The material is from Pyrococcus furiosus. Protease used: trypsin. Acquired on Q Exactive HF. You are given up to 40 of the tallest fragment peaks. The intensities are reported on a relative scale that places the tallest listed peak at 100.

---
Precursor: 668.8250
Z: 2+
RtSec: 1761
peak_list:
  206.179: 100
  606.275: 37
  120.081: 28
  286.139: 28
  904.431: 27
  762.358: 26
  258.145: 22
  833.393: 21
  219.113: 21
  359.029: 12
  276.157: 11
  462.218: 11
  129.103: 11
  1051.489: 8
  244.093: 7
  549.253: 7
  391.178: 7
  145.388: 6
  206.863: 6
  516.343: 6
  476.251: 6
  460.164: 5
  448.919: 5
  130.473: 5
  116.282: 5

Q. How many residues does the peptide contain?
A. A total of 14 residues.

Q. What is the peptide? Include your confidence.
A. GDIFAAGVGSADEK - 0.99

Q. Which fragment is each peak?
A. y2 +EK at 276.157; y3 +D at 391.178; y4 +A at 462.218; y5 +S at 549.253; y6 +G at 606.275; y8 +GV at 762.358; y9 +A at 833.393; y10 +A at 904.431; y11 +F at 1051.489; b3 +GDI at 286.139; y1-H2O at 129.103; a3 at 258.145; internal FA at 219.113; imm. F at 120.081

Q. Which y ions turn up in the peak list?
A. y2, y3, y4, y5, y6, y8, y9, y10 and y11.

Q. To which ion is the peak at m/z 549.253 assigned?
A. The ion y5 accounts for m/z 549.253: the last 5 residues (SADEK), charge 1+.